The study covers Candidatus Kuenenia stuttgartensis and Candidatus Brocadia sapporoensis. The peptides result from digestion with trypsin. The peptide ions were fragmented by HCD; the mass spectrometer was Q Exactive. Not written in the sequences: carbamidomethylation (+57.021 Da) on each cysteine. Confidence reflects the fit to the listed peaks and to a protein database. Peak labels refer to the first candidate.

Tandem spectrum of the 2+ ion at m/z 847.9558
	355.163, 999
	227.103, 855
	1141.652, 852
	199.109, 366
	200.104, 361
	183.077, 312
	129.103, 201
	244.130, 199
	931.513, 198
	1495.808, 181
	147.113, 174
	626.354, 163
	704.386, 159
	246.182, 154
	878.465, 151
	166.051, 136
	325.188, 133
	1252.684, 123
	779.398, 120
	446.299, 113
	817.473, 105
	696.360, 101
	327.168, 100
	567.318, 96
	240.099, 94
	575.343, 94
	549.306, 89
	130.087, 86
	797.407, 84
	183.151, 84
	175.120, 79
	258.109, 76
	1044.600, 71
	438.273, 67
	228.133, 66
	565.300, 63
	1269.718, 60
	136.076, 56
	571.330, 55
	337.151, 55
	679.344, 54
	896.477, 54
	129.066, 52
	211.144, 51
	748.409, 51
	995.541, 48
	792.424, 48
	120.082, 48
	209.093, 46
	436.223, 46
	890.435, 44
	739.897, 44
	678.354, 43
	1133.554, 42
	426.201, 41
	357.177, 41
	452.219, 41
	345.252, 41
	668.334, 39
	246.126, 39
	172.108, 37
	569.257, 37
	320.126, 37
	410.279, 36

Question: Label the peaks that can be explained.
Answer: 147.113 y1 +K; 246.182 y2 +V; 345.252 y3 +V; 446.299 y4 +T; 575.343 y5 +E; 704.386 y6 +E; 817.473 y7 +L; 931.513 y8 +N; 1044.600 y9 +I; 1141.652 y10 +P; 571.330 y10(2+); 1269.718 y11 +Q; 1495.808 y13 +PE; 748.409 y13(2+); 200.104 b2 +AQ; 426.201 b4 +PE; 129.103 y1-18; 130.087 y1-17; 1252.684 y11-17; 626.354 y11-18(2+); 739.897 y13-17(2+); 183.077 b2-17; 172.108 a2; 183.151 PI-28 internal; 199.109 PE-28 internal; 209.093 PE-18 internal; 211.144 PI internal; 227.103 PE internal; 240.099 EQ-18 internal; 258.109 EQ internal; 325.188 PIN internal; 337.151 QPE-18 internal; 355.163 QPE internal; 357.177 NLE internal; 438.273 PINL internal; 452.219 PEQP internal; 565.300 PEQPI internal; 567.318 PINLE internal; 679.344 PEQPIN internal; 696.360 PINLEE internal

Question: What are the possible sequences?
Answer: AQPEQPINLEETVVK
Confidence: 0.99
Also possible: none close

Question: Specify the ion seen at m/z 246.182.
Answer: m/z 246.182 is assigned as y2, that is, the last 2 residues (VK), charge 1+.

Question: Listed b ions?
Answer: b2 and b4.

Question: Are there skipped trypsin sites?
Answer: No.